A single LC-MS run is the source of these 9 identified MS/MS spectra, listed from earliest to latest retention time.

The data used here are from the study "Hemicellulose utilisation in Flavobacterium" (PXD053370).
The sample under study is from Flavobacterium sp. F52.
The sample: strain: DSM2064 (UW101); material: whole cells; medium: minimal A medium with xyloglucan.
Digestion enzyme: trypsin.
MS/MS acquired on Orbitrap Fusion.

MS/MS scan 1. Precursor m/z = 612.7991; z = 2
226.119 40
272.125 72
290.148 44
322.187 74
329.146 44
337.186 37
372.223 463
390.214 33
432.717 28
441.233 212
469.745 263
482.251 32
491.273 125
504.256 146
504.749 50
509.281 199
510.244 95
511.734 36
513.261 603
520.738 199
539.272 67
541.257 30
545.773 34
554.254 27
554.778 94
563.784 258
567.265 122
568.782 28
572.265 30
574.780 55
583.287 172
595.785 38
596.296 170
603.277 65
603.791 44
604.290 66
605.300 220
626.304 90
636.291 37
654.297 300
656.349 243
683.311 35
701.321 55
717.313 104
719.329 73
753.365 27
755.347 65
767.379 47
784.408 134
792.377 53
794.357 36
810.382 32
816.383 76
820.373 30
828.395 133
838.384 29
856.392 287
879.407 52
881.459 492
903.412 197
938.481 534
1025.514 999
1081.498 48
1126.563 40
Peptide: ALHSVNPTDDR - 90%
Chemical formula: C50H81N17O19; Intensity explained: 13%; Neutral mass: 1223.584 Da; Stretches of unproven order: A1-L2, P7-D9, D10-R11
Explained peaks:
290.148: y_2
322.187: b_3
511.734: y_9-H2O²⁺
520.738: y_9²⁺
603.277: y_5
603.791: p-H2O²⁺
604.290: p-NH3²⁺
605.300: b_6-NH3
717.313: y_6
816.383: y_7
903.412: y_8

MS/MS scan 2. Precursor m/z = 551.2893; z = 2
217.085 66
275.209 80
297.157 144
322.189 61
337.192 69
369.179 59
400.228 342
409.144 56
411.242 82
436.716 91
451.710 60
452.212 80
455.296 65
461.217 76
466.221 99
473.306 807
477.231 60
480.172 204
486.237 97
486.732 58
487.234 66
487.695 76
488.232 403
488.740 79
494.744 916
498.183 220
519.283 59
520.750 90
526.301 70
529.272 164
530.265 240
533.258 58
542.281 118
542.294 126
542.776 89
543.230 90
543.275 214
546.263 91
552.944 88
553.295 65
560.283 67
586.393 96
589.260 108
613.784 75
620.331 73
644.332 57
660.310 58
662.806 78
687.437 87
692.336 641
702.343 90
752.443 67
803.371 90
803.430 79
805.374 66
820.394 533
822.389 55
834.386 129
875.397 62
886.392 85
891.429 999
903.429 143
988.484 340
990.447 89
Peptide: LPAQYEPQR - 99%
Chemical formula: C49H76N14O15; Intensity explained: 46%; Neutral mass: 1100.564 Da; Stretches of unproven order: P7-R9
Explained peaks:
297.157: internal PAQ
400.228: y_3
486.237: y_8-NH3²⁺
494.744: y_8²⁺
529.272: y_4
542.281: p-H2O²⁺
542.776: p-NH3²⁺
589.260: internal PAQYE
692.336: y_5
702.343: b_6
803.371: y_6-NH3
820.394: y_6
891.429: y_7
988.484: y_8

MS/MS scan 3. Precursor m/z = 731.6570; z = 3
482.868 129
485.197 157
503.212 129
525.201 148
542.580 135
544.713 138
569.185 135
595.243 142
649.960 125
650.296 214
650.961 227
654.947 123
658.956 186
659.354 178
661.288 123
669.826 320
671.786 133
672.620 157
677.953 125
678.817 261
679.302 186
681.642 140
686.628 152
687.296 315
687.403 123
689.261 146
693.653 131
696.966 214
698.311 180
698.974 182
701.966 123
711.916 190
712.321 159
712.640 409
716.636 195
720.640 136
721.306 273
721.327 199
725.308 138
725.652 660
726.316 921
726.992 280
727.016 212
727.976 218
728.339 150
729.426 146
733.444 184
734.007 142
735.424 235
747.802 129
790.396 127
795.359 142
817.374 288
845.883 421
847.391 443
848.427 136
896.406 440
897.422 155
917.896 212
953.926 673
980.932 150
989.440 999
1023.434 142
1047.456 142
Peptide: TNADTGFMHESFHKDDVNK - 90%
Chemical formula: C93H137N27O33S; Intensity explained: 27%; Neutral mass: 2191.949 Da; Stretches of unproven order: T1-N2, F7-K19
Explained peaks:
485.197: b_5-H2O
503.212: b_5
725.652: p-H2O³⁺
817.374: y_13²⁺
845.883: y_14²⁺
896.406: y_15²⁺
953.926: y_16²⁺
980.932: y_17-NH3²⁺
989.440: y_17²⁺

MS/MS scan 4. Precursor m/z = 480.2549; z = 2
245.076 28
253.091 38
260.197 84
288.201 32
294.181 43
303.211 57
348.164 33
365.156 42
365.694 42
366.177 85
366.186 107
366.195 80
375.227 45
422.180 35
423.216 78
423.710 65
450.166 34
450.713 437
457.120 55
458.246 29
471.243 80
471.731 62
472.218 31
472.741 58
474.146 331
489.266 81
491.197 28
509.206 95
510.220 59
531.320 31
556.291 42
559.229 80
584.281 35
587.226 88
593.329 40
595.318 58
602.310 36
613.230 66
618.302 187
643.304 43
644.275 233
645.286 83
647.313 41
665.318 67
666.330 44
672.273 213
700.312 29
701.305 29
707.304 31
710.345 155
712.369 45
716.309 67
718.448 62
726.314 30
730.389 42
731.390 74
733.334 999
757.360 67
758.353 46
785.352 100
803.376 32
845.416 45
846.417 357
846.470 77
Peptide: LIDENDIK - 99%
Chemical formula: C41H70N10O16; Intensity explained: 39%; Neutral mass: 958.495 Da; Stretches of unproven order: I7-K8
Explained peaks:
260.197: y_2
375.227: y_3
423.710: y_7²⁺
471.243: b_4
474.146: internal DEND
489.266: y_4
618.302: y_5
700.312: b_6
716.309: y_6-NH3
733.334: y_6
846.417: y_7

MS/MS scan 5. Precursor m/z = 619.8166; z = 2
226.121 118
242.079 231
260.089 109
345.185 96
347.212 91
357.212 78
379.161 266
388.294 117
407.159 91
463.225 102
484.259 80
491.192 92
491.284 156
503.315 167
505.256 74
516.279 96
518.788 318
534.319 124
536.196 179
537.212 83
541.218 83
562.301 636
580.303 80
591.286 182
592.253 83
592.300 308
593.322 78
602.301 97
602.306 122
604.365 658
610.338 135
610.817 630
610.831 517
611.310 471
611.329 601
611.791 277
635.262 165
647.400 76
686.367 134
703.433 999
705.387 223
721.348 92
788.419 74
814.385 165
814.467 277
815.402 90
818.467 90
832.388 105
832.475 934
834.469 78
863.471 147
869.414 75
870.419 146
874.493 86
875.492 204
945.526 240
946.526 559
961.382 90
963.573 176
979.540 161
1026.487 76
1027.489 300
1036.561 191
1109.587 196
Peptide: DSGFEVTDKIK - 99%
Chemical formula: C54H87N13O20; Intensity explained: 48%; Neutral mass: 1237.619 Da; Stretches of unproven order: K9-K11
Explained peaks:
242.079: b_3-H2O
260.089: b_3
357.212: internal DKI
379.161: a_4
388.294: y_3
407.159: b_4
503.315: y_4
518.788: y_9²⁺
536.196: b_5
562.301: y_10²⁺
604.365: y_5
610.817: p-H2O²⁺
611.310: p-NH3²⁺
635.262: b_6
703.433: y_6
814.467: y_7-H2O
832.475: y_7
979.540: y_8
1036.561: y_9

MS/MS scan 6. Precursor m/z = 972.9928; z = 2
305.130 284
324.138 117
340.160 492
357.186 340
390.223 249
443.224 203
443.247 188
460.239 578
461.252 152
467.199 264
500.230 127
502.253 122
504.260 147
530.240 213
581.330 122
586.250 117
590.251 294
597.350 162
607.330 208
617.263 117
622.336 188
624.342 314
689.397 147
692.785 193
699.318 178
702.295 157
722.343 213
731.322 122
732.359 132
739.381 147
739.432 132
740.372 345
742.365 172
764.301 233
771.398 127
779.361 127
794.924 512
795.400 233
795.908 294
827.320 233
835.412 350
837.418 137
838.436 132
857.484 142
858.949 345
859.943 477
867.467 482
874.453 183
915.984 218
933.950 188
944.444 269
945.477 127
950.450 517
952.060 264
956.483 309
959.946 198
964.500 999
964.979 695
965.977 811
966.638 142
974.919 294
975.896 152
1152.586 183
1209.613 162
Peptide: NNKPAVDKQDFLDAVDR - 90%
Chemical formula: C83H133N25O29; Intensity explained: 21%; Neutral mass: 1943.971 Da; Stretches of unproven order: P4-V6, D10-R17
Explained peaks:
340.160: b_3-NH3
357.186: b_3
443.224: y_4-NH3
607.330: b_6-NH3
624.342: b_6
722.343: b_7-NH3
739.381: b_7
858.949: y_15²⁺
867.467: b_8
915.984: y_16²⁺
950.450: y_8

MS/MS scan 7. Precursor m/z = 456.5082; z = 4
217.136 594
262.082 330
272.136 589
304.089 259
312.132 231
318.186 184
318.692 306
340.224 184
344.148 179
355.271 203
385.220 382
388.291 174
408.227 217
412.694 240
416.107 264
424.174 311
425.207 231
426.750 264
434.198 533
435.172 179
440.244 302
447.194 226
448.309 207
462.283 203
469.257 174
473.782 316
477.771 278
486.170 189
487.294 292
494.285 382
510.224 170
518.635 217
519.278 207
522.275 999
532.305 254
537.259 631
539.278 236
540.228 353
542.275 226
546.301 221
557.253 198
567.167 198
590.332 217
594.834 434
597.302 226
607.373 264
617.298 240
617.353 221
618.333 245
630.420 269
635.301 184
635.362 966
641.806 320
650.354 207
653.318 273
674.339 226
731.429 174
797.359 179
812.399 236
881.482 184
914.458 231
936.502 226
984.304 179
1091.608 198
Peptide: RDLHLPFGQEELIKK - 99%
Chemical formula: C83H135N23O23; Intensity explained: 36%; Neutral mass: 1822.004 Da; Stretches of unproven order: R1-D2, Q9-E10, E11-L12, I13-K15
Explained peaks:
272.136: b_2
318.186: b_5²⁺
355.271: internal LIK
385.220: b_3
388.291: y_3
440.244: b_7²⁺
494.285: a_4
522.275: b_4
546.301: y_9²⁺
594.834: y_10²⁺
597.302: b_10²⁺
617.353: b_5-H2O
618.333: b_5-NH3
630.420: y_5
635.362: b_5
653.318: b_11-NH3²⁺
936.502: b_8
1091.608: y_9

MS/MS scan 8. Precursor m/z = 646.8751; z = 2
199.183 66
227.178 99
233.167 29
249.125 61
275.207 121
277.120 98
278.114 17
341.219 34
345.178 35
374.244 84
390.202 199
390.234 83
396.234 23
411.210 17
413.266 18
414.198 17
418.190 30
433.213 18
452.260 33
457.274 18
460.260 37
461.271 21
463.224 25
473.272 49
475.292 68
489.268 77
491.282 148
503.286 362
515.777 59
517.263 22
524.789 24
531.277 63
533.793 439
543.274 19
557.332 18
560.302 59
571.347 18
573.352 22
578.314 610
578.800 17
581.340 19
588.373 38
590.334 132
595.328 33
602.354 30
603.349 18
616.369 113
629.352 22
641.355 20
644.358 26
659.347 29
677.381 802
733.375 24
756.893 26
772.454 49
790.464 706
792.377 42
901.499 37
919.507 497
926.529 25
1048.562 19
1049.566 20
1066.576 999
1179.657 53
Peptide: LIFEIVSTDKK - 99%
Chemical formula: C60H101N13O18; Intensity explained: 88%; Neutral mass: 1291.736 Da; Stretches of unproven order: none
Explained peaks:
199.183: a_2
227.178: b_2
249.125: internal FE-CO
275.207: y_2
277.120: internal FE
345.178: internal TDK
374.244: b_3
390.202: internal IFE
390.234: y_3
460.260: y_8²⁺
473.272: y_4-H2O
475.292: a_4
489.268: internal FEIV
491.282: y_4
503.286: b_4
524.789: y_9-H2O²⁺
533.793: y_9²⁺
560.302: y_5-H2O
578.314: y_5
588.373: a_5
590.334: y_10²⁺
616.369: b_5
677.381: y_6
772.454: y_7-H2O
790.464: y_7
901.499: y_8-H2O
919.507: y_8
1048.562: y_9-H2O
1049.566: y_9-H2O M+1
1066.576: y_9
1179.657: y_10

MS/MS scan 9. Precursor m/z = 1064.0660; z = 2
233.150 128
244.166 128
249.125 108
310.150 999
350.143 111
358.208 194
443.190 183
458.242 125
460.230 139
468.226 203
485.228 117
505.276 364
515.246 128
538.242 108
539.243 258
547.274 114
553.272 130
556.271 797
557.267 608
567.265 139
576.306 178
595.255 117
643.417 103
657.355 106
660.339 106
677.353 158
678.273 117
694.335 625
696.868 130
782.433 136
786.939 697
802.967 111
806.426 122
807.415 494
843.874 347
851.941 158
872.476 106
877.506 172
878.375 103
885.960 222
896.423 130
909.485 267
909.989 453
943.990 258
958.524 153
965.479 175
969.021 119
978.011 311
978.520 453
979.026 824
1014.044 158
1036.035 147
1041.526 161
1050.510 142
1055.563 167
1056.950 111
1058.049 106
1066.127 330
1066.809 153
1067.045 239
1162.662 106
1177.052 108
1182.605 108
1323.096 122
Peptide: TAHPMGVLSALTSALTAFNPK - 99%
Chemical formula: C95H155N25O28S; Intensity explained: 49%; Neutral mass: 2126.117 Da; Stretches of unproven order: T1-A2, P4-M5, S9-A10, L11-L15, P20-K21
Explained peaks:
244.166: y_2
310.150: b_3
358.208: y_3
505.276: y_4
538.242: b_5
567.265: a_6
576.306: y_5
595.255: b_6
660.339: y_6-NH3
677.353: y_6
694.335: b_7
786.939: y_16-NH3²⁺
807.415: b_8
909.485: y_18²⁺
909.989: y_18²⁺ M+1
965.479: b_10
969.021: y_19-H2O²⁺
978.011: y_19²⁺
978.520: y_19²⁺ M+1
979.026: y_19²⁺ M+2
1055.563: p-NH3²⁺
1162.662: y_11